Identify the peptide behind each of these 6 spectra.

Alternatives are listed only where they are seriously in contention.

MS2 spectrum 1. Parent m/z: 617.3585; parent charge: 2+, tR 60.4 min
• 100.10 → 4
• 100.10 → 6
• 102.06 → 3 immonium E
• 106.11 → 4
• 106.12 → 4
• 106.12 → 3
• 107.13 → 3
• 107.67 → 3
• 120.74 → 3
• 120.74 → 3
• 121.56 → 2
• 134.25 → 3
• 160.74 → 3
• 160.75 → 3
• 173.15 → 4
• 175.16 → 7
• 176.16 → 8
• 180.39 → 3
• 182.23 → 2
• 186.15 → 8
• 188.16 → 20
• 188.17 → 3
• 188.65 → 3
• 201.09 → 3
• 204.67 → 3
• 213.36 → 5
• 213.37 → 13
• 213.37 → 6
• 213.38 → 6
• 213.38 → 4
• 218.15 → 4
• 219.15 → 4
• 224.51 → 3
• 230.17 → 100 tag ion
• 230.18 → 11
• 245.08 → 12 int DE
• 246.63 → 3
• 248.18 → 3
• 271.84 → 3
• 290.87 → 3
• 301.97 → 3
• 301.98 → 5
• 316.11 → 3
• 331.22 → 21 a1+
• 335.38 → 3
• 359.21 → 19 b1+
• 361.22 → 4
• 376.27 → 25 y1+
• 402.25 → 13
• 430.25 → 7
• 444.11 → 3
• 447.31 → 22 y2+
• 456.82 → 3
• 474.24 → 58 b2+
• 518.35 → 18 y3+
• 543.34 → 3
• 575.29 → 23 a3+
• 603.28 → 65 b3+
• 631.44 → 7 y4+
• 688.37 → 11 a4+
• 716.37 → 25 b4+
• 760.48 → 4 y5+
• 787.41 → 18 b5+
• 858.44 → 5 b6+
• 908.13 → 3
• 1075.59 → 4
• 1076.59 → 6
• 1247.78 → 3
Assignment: [+229.1629]-EDEIAAK[+229.1629] (very high)
Elemental formula: C48[13C]8H94N10[15N]2O18
Cleavages seen: 6 of 6
Measured neutral mass: 1232.702 Da

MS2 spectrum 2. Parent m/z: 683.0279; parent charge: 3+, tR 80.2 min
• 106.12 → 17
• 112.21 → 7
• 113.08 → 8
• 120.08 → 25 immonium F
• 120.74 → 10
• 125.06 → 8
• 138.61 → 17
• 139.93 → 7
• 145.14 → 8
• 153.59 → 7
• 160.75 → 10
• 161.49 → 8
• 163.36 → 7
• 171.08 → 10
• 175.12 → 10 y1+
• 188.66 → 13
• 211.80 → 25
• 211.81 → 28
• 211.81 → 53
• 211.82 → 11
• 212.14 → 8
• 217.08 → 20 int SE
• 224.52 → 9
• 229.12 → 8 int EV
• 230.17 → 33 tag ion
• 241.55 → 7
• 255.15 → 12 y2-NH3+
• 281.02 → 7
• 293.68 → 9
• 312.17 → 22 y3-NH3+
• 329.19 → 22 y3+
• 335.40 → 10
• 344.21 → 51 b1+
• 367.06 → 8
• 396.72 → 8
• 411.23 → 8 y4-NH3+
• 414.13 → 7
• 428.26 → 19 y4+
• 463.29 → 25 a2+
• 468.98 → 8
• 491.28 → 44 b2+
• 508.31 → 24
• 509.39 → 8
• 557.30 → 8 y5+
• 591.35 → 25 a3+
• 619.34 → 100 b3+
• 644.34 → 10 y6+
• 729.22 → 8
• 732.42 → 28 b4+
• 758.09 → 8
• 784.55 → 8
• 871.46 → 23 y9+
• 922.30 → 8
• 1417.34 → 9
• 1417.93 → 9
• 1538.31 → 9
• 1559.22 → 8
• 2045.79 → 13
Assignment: [+229.1629]-NFQILSEDGGLSEVGPR (very high)
Elemental formula: C86[13C]4H144N23[15N]O30
Cleavages seen: 10 of 16
Measured neutral mass: 2046.062 Da

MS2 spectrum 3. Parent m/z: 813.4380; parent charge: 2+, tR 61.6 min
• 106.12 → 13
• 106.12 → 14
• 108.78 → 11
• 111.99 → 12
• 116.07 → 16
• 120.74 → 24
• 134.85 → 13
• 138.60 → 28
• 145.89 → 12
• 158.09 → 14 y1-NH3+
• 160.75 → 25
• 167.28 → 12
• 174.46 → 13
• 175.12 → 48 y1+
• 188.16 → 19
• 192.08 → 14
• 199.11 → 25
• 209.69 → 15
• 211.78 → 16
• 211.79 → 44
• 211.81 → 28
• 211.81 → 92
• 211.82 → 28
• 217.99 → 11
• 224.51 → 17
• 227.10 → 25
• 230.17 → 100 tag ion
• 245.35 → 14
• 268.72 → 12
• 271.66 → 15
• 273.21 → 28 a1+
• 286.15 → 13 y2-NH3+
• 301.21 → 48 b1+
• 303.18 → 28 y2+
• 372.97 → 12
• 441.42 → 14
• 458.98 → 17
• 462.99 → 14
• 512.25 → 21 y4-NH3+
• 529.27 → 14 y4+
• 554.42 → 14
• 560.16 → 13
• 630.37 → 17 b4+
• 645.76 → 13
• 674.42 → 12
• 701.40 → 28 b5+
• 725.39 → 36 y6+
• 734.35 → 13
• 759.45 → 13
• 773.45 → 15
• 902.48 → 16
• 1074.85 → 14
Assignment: [+229.1629]-ALESAAEPVPEQR (very high)
Elemental formula: C67[13C]4H117N18[15N]O24
Cleavages seen: 7 of 12
Measured neutral mass: 1624.861 Da

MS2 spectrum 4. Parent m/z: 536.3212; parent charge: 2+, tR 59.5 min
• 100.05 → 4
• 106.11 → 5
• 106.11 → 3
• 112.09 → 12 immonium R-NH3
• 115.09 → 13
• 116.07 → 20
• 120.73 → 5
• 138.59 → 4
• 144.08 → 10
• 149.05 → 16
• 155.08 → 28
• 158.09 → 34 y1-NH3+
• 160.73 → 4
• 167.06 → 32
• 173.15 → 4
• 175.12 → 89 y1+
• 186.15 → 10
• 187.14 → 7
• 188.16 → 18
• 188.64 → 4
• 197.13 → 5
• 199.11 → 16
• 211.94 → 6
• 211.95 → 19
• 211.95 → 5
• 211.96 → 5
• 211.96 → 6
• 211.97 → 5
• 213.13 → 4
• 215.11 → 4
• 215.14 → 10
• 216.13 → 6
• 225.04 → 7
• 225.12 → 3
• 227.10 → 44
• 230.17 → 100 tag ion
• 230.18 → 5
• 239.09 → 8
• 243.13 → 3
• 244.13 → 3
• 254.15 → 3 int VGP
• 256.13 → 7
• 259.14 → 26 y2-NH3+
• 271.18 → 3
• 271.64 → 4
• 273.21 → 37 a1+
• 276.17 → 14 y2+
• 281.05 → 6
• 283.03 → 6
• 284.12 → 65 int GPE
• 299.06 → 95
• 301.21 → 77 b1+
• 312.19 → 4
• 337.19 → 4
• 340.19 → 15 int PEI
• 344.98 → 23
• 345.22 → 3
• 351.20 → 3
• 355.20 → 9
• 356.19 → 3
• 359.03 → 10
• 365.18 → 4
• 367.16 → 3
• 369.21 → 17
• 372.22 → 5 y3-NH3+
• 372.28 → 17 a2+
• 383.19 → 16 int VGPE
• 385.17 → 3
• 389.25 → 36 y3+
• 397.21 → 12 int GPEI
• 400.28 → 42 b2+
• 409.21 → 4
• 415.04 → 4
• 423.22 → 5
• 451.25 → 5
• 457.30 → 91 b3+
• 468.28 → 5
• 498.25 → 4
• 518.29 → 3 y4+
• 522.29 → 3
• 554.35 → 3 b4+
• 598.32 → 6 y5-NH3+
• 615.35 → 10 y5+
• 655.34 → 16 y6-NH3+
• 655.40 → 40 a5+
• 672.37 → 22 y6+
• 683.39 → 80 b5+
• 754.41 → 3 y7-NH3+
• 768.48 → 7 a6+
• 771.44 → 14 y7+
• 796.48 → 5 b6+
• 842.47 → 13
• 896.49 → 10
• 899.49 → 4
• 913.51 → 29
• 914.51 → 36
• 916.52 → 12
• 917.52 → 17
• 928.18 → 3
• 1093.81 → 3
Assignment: [+229.1629]-AVGPEITR (very high)
Elemental formula: C44[13C]4H83N12[15N]O14
Cleavages seen: 7 of 7
Measured neutral mass: 1070.628 Da

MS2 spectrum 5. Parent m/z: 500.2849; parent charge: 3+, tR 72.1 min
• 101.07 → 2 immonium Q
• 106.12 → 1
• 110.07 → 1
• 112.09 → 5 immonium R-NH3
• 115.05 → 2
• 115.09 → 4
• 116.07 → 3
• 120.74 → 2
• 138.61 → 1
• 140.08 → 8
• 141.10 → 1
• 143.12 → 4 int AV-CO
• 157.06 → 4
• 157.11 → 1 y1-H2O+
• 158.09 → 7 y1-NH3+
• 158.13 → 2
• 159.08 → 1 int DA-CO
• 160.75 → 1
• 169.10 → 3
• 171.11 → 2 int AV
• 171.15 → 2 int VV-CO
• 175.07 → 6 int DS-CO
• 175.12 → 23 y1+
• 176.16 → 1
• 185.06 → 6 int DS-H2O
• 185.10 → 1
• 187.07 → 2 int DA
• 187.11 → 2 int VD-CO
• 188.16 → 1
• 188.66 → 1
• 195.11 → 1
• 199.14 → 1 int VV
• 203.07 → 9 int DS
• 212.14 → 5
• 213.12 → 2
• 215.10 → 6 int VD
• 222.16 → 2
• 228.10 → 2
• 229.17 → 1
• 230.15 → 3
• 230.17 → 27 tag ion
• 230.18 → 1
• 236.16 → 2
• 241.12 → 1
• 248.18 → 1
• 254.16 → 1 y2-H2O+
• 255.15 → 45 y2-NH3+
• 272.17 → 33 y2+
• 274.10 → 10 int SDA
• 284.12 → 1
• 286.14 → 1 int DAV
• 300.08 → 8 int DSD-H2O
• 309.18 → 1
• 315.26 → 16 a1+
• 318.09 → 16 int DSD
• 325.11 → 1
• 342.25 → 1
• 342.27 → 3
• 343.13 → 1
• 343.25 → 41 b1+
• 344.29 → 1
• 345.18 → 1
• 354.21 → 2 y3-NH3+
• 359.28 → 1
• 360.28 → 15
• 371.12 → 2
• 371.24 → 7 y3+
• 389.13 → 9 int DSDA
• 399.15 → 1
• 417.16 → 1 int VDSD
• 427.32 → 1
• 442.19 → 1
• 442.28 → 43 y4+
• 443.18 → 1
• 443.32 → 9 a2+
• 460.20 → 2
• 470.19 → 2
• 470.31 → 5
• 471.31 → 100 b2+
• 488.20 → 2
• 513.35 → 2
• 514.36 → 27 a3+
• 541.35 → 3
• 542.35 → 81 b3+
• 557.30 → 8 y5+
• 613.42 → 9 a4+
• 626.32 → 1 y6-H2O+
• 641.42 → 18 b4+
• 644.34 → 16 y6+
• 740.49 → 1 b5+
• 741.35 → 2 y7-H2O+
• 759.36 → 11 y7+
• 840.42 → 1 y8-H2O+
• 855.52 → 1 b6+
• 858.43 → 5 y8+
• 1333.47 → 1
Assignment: [+229.1629]-IQAVVDSDAVPR (very high)
Elemental formula: C62[13C]4H112N17[15N]O21
Cleavages seen: 11 of 11
Measured neutral mass: 1497.833 Da

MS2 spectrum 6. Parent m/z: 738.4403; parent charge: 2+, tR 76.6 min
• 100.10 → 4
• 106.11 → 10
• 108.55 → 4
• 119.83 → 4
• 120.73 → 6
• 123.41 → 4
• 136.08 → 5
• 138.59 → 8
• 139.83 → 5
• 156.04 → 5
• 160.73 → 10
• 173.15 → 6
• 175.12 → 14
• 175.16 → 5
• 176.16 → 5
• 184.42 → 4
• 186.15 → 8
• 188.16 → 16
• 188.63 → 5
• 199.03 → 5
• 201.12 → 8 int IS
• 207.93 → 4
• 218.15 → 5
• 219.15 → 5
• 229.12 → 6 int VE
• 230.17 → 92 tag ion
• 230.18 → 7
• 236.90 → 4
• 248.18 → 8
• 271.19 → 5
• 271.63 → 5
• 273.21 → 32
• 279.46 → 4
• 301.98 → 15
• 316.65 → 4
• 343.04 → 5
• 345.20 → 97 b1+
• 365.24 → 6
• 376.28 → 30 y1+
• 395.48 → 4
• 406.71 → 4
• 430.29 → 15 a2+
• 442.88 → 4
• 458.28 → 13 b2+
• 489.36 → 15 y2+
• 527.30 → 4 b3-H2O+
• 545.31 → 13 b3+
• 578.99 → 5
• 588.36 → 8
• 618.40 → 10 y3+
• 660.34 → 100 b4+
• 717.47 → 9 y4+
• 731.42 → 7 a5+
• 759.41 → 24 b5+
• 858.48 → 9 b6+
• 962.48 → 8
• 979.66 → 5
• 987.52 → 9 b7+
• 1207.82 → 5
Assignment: [+229.1629]-DISDVVEIK[+229.1629] (very high)
Elemental formula: C60[13C]8H116N12[15N]2O21
Cleavages seen: 8 of 8
Measured neutral mass: 1474.866 Da

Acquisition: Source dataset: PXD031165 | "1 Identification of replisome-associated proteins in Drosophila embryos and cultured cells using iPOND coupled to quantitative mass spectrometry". The sample was prepared from Drosophila melanogaster. Experimental condition: material: whole embryos; time: 3-5 h after egg laying (post-MZT); extract: iPOND streptavidin pull-down of EdU-labelled nascent chromatin; multiplexed conditions: EdU pulse and thymidine chase replicates. Proteolysis was carried out with trypsin. Dissociation method: HCD.